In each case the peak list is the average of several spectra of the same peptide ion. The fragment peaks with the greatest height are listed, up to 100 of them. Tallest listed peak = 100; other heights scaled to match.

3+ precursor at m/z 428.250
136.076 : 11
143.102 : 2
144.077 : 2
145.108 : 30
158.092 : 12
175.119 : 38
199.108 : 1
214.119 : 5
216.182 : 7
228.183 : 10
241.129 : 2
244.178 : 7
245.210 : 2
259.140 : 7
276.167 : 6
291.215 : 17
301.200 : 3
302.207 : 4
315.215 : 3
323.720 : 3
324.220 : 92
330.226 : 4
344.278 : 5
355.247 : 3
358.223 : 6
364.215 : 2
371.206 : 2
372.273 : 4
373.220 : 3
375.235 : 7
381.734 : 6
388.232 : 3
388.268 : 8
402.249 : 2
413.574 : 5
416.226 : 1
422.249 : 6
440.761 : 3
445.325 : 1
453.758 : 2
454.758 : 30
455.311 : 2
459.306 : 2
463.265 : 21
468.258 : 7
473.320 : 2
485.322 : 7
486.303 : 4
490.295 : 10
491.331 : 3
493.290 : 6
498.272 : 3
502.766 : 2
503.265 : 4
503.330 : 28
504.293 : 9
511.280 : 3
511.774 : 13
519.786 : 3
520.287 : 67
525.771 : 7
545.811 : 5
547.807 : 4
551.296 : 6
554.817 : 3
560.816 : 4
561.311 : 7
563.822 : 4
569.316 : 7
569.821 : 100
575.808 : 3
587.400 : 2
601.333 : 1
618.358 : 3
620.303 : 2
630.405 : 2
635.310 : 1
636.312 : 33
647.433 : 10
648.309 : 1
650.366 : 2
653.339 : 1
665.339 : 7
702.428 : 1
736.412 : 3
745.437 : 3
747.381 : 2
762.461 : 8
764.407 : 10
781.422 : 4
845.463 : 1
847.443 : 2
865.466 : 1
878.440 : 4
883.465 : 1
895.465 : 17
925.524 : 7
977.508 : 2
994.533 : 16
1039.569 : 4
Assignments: y1 +R at 175.119, y2 +T at 276.167, y3 +V at 375.235, y4 +K(+144.10) at 647.433, y4^2 at 324.220, y5 +D at 762.461, y5^2 at 381.734, y6 +Y at 925.524, y6^2 at 463.265, y7 +N at 1039.569, y7^2 at 520.287, b1 +(+144.10)-V at 244.178, b2 +N at 358.223, b4 +YD at 636.312, b5^2 +K(+144.10) at 454.758, b6^2 +V at 504.293, b7^2 +T at 554.817, y1-NH3 at 158.092, y2-NH3 at 259.140, y4-NH3 at 630.405, y4-H2O^2 at 315.215, y5-NH3 at 745.437, y5-NH3^2 at 373.220, y7-H2O^2 at 511.280, y7-NH3^2 at 511.774, b7-H2O^2 at 545.811, a1 at 216.182, a2 at 330.226, a3 at 493.290, prec-H2O^3 at 422.249, internal-K(+144.10)V-CO at 344.278, internal-K(+144.10)V at 372.273, internal-DK(+144.10) at 388.232, internal-K(+144.10)VT-H2O at 455.311, internal-K(+144.10)VT at 473.320, internal-YDK(+144.10) at 551.296, internal-YDK(+144.10)V at 650.366, internal-NYDK(+144.10) at 665.339, Y immonium at 136.076, intact tag at 145.108
ID: (+144.10)-VNYDK(+144.10)VTR (secure)
Mods: an iTRAQ 4-plex tag on the N-terminus and an iTRAQ 4-plex tag on K5
Bonds covered: 7 of 7
Residues the ladder does not order: none

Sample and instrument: The specimen is from Plasmodium falciparum. How were the ions fragmented? By HCD.